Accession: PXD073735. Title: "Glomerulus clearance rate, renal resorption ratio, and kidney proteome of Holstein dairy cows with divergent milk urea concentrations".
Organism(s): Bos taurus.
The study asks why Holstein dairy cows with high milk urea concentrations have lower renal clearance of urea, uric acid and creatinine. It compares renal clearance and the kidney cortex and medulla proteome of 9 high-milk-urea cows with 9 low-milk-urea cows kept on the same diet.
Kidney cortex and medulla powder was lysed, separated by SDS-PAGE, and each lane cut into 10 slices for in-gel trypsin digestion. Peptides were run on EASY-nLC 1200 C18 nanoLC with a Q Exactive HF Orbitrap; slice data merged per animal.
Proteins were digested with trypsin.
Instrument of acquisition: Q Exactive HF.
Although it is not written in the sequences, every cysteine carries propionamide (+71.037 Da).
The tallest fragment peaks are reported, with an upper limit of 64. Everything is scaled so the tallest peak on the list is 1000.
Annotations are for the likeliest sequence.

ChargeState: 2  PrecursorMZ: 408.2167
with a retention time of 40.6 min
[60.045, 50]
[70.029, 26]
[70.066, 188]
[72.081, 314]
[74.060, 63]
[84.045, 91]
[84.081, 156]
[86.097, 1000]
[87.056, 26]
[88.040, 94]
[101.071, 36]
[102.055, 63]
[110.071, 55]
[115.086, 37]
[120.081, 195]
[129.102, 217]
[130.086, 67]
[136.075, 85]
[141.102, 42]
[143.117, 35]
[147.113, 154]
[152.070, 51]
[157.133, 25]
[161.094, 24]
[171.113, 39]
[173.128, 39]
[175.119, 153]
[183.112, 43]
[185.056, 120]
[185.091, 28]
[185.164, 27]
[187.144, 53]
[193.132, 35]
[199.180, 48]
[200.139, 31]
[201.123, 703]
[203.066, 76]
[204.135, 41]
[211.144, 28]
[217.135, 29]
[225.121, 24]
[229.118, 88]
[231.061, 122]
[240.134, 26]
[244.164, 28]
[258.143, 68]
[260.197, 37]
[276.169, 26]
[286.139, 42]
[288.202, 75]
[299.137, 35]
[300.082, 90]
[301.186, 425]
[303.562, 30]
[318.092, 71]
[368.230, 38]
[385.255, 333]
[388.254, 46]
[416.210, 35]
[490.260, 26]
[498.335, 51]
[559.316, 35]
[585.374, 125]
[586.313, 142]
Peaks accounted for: immonium S at 60.05; immonium P at 70.07; immonium L/I at 86.10; a1 at 88.04; y1 at 175.12; a2 at 203.07; b2 at 231.06; y2 at 288.20; b3-H2O at 300.08; b3 at 318.09; y3-NH3 at 368.23; y3 at 385.26; y4 at 498.34; y5 at 585.37
Hits:
  DDSLPIR | 0.98
Theoretical neutral mass: 814.4185 Da; Mass error: +0.4 ppm; Backbone bonds with an ion: 5 of 6; Stretches of unproven order: none